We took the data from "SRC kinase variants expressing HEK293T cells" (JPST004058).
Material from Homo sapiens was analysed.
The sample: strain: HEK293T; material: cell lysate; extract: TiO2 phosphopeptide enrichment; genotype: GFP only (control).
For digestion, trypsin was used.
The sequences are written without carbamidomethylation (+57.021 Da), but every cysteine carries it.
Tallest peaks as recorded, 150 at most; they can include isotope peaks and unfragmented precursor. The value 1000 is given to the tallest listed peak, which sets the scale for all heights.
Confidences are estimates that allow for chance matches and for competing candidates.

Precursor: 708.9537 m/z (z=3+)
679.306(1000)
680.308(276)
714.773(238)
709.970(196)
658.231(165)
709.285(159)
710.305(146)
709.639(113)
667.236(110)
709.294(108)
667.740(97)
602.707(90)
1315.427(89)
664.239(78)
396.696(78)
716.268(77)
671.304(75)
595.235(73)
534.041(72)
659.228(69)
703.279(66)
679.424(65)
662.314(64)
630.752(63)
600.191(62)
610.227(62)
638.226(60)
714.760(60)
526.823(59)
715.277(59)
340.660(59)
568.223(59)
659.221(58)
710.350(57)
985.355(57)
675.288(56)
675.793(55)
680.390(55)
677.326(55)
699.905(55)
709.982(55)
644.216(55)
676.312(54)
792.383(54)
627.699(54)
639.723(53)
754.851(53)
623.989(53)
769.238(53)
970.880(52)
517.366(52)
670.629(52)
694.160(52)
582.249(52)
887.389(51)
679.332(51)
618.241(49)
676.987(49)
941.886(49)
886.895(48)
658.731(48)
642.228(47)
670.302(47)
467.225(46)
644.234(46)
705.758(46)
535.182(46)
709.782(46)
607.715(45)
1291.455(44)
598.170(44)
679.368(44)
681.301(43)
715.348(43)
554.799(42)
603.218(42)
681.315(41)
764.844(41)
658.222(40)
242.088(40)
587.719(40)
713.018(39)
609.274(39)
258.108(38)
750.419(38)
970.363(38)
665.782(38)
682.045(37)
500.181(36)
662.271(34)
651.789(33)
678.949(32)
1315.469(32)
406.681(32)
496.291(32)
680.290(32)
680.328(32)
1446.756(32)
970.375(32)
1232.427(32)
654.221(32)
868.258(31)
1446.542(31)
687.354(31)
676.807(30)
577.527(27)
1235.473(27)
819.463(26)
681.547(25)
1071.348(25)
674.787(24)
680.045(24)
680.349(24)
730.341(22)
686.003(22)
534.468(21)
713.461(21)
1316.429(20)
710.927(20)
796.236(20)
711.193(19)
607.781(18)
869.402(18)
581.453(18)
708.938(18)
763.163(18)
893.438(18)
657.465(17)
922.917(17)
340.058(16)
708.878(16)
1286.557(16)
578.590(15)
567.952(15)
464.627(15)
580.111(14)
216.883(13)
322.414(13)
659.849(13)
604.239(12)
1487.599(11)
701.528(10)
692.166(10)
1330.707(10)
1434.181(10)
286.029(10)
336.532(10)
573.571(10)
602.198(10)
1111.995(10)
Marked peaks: 467.225 = y3; 582.249 = y4; 679.306 = y5; 792.383 = y6; 396.696 = y6²⁺; 893.438 = y7; 1286.557 = y10; 764.844 = y12²⁺; 886.895 = y14²⁺; 970.375 = y15²⁺; 711.193 = b6; 535.182 = b9²⁺; 1232.427 = b10; 667.236 = b11²⁺; 1446.542 = b12; 662.271 = y5-NH3; 694.160 = b6-NH3; 607.715 = b10-H2O²⁺; 1235.473 = b11-H3PO4; 1315.427 = b11-H2O; 618.241 = b11-H3PO4²⁺; 658.231 = b11-H2O²⁺; 674.787 = b12-H3PO4²⁺; 714.773 = b12-H2O²⁺; 703.279 = p-NH3³⁺; 658.731 = b11-H2O²⁺ iso1; 659.228 = b11-H2O²⁺ iso2; 667.740 = b11²⁺ iso1; 715.277 = b12-H2O²⁺ iso1; 887.389 = y14²⁺ iso1; 970.880 = y15²⁺ iso1; 1316.429 = b11-H2O iso1
Matches:
1. GQS[Phospho]DENKDDYTIPDEYR (99%)
Modified residues: phosphorylation on S3; Backbone bonds with an ion: 11 of 16; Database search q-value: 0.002; Source protein: Matrin-3 (MATR3, P43243); Precursor neutral mass: 2123.839 Da; Specificity: one end was not made by the enzyme; Residues the ladder does not order: G1-Q2, D4-E5, E15-R17